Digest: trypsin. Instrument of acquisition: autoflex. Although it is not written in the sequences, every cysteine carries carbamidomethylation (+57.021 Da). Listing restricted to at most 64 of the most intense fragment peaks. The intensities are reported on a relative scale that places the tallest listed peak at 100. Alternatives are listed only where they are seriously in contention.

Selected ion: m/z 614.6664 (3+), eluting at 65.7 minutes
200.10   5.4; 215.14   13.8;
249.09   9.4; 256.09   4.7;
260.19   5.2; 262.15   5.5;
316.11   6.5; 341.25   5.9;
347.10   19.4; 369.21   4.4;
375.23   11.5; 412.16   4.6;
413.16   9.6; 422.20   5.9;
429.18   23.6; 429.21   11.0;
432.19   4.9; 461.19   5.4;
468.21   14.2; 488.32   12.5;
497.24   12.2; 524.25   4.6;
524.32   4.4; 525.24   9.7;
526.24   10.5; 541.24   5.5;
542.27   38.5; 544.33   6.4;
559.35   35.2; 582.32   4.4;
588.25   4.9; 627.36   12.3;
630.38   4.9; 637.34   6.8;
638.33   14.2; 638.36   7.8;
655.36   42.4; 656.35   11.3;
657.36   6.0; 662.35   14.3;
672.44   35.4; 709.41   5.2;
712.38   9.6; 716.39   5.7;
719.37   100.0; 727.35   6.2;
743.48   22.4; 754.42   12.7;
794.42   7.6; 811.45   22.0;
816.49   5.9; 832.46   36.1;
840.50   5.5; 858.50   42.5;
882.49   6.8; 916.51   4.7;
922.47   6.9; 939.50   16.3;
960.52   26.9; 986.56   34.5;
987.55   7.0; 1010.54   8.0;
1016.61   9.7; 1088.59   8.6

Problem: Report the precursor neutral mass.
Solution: 1840.977 Da, the result of (m/z minus 1.00728) times 3.

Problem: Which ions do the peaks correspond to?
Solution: 260.19 [y2 +LK], 662.35 [y5 +CEL], 719.37 [y6 +G], 832.46 [y7 +I], 960.52 [y9 +GA], 1088.59 [y11 +GA], 429.18 [b3 +QHY], 542.27 [b4 +L], 655.36 [b5 +L], 754.42 [b6 +V], 811.45 [b7 +G], 882.49 [b8 +A], 939.50 [b9 +G], 1010.54 [b10 +A], 249.09 [b2-NH3], 412.16 [b3-NH3], 524.25 [b4-H2O], 525.24 [b4-NH3], 637.34 [b5-H2O], 638.33 [b5-NH3], 369.21 [b6-NH3++], 794.42 [b7-NH3], 922.47 [b9-NH3], 582.32 [b12-NH3++], 627.36 [a5], 347.10 [internal GCE]

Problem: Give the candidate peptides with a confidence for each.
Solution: QHYLLVGAGAIGCELLK, 0.99
Probably mixed in: ELQDALALISR (2+), giving 262.15 [y2], 488.32 [y4], 559.35 [y5], 672.44 [y6], 743.48 [y7], 858.50 [y8], 986.56 [y9]